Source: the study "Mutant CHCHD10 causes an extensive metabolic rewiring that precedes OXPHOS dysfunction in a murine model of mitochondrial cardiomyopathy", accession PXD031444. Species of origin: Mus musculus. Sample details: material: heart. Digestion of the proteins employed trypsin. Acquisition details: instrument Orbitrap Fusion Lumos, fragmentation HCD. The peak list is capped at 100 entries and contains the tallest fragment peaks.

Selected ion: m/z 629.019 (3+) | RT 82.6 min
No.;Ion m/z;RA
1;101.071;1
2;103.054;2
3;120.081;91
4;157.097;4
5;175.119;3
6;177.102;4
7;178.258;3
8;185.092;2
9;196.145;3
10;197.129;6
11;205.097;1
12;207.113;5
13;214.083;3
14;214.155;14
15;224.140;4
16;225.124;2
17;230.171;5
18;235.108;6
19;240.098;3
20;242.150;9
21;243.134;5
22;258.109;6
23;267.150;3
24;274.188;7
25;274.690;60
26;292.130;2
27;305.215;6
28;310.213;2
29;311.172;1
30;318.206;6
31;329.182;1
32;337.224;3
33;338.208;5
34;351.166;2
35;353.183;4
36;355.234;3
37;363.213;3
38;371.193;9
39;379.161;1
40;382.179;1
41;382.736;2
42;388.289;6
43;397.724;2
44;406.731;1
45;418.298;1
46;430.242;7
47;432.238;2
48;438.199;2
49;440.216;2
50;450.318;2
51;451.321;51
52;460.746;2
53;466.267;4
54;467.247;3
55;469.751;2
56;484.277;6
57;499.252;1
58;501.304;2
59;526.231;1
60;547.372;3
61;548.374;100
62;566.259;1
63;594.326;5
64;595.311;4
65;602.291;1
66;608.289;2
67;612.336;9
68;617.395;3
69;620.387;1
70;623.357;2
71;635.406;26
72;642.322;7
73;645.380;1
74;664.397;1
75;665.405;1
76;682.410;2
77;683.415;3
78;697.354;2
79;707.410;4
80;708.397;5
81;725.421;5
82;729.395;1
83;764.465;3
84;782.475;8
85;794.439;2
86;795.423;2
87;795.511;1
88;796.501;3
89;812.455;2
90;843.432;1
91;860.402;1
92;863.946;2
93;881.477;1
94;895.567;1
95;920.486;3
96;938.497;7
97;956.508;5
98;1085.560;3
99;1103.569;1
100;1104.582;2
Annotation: 101.071 a1 | 120.081 Imm-F | 157.097 internal SP-28 | 177.102 internal GF-28 | 185.092 internal SP | 205.097 internal GF | 207.113 internal FS-28 | 214.155 a2 | 224.140 b2-18 | 225.124 b2-17 | 235.108 internal FS | 240.098 internal EQ-18 | 242.150 b2 | 243.134 internal IE | 258.109 internal EQ | 274.690 y2^2 | 292.130 internal SGF | 305.215 tag ion | 311.172 internal QLS-18 | 318.206 y3^2 | 329.182 internal QLS | 337.224 b3-18 | 338.208 b3-17 | 353.183 internal IEQ-18 | 355.234 b3 | 371.193 internal IEQ | 379.161 internal SSGF | 382.179 internal FFS | 382.736 y4-18^2 | 451.321 y1 | 466.267 b4-18 | 467.247 b4-17 | 484.277 b4 | 548.374 y2 | 594.326 b5-18 | 595.311 b5-17 | 612.336 b5 | 617.395 y3-18 | 635.406 y3 | 707.410 b6-18 | 708.397 b6-17 | 725.421 b6 | 764.465 y4-18 | 782.475 y4 | 794.439 b7-18 | 795.423 b7-17 | 812.455 b7 | 881.477 b8-18 | 938.497 b9-18 | 956.508 b9 | 1085.560 b10-18 | 1103.569 b10 | 1104.582 b10+i
Interpretation: QIIEQLSSGFFSPK(tmtpro) (almost certain)
PTMs: a TMTpro tag on K14
Molecular formula: C81[13C]7H138N18[15N]2O25
Share of listed intensity explained: 82%
Backbone bonds with an ion: 11 of 13
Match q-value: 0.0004
Residues the ladder does not order: Q1-I2, S8-G9